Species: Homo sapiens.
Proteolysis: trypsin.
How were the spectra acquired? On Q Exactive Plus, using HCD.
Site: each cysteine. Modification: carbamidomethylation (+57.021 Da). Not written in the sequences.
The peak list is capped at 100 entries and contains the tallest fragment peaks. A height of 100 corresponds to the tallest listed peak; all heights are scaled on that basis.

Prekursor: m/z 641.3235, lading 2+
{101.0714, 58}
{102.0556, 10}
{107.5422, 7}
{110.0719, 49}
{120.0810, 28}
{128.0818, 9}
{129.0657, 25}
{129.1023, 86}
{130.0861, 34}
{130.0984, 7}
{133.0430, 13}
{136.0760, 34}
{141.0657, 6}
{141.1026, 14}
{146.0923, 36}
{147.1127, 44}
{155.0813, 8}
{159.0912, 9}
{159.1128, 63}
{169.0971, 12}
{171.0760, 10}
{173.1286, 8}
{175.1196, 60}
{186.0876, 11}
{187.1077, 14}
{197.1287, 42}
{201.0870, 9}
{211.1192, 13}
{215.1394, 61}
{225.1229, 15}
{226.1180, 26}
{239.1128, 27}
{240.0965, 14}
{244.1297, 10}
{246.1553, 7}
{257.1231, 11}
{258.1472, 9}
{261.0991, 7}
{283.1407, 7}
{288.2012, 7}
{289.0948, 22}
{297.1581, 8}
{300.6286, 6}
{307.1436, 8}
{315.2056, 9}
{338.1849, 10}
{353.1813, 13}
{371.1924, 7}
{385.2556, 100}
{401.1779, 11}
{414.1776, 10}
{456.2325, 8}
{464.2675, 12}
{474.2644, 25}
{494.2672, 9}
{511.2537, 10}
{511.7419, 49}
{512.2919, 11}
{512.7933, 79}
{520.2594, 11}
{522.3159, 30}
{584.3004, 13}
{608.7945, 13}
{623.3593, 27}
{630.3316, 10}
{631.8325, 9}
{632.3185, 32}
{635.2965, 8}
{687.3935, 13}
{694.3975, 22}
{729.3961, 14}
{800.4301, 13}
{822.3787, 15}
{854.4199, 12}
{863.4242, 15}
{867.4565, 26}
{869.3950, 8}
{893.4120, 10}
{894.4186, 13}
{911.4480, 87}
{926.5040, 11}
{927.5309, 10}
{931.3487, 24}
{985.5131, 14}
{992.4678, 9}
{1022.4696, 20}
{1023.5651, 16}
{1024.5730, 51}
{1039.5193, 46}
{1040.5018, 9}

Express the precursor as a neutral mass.
The neutral mass is 1280.632 Da, from (m/z − 1.00728) × 2.

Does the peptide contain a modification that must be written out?
No.

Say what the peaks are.
ion	m/z
y1	175.1196
y2	288.2012
y3	385.2556
y4	522.3159
y5	623.3593
y6	694.3975
y7	854.4199
y8	911.4480
y8^2+	456.2325
y9	1039.5193
y9^2+	520.2594
b3	371.1924
y8-NH3	894.4186
y9-NH3	1022.4696
y9-H2O^2+	511.2537
y9-NH3^2+	511.7419
b2-H2O	225.1229
b3-H2O	353.1813
a1	102.0556
a2	215.1394
precursor-H2O^2+	632.3185
GCA internal	289.0948
Imm-Q	101.0714
Imm-H	110.0719
Imm-C(cam)	133.0430

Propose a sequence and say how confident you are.
ELQGCATHPLR
P(correct): 99%
Also possible: none

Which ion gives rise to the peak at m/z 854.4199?
The identity of the m/z 854.4199 peak is y7: the last 7 residues (CATHPLR), charge 1+.

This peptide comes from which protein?
Rho guanine nucleotide exchange factor 40 (ARHGEF40, Q8TER5), residues 1144 to 1154.

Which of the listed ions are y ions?
y1, y2, y3, y4, y5, y6, y7, y8 and y9.

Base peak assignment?
m/z 385.2556 is labelled y3, which refers to the last 3 residues (PLR), charge 1+.